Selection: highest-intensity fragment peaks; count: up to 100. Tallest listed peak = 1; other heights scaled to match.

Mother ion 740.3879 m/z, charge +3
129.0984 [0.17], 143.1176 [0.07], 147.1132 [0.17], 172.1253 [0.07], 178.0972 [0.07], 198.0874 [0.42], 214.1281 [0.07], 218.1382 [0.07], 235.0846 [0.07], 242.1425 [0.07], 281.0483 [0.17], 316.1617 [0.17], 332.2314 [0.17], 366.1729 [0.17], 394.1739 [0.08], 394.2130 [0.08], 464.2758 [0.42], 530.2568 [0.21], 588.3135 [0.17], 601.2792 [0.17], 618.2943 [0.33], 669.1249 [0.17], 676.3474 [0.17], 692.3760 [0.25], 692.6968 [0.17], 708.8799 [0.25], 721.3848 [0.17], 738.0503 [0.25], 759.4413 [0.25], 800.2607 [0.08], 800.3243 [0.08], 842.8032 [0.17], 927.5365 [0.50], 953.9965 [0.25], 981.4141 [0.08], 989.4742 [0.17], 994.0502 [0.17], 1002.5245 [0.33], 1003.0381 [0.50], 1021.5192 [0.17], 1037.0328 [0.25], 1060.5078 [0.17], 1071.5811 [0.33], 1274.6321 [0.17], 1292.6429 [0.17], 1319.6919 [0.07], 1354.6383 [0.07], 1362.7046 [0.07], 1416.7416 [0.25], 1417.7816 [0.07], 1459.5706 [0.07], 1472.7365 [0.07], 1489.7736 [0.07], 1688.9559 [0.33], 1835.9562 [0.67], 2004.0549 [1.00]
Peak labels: 147.11: y_1; 927.54: y_8; 464.28: y_8^2; 1071.58: y_10; 1319.69: y_12; 1416.74: y_13; 708.88: y_13^2; 1835.96: y_17; 954.00: y_18^2; 2004.05: y_19; 1002.52: y_19^2; 721.38: y_21^3; 1292.64: b_14; 1037.03: b_21^2; 198.09: b_3-H2O; 366.17: b_5-H2O; 1274.63: b_14-H2O; 588.31: internal-PAFGSK
What it could be:
  GSAPAFGSKPTFGSPVINKNDK: 90%
Molecular formula: C99H155N27O31
Calculated monoisotopic mass: 2218.1382 Da
Precursor error: +1.6 ppm
Backbone bonds with an ion: 9 of 21
Observed mass: 2218.142 Da
Order not shown by the fragments: S2-A3, F6-K9, T11-F12, G13-S14, P15-D21

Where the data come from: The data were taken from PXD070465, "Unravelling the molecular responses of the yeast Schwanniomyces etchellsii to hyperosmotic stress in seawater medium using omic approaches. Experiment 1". Recorded for this sample: organism: Schwanniomyces etchellsii; strain: CECT 11406; material: yeast cells. The digesting enzyme was trypsin. Recorded on TripleTOF 6600+.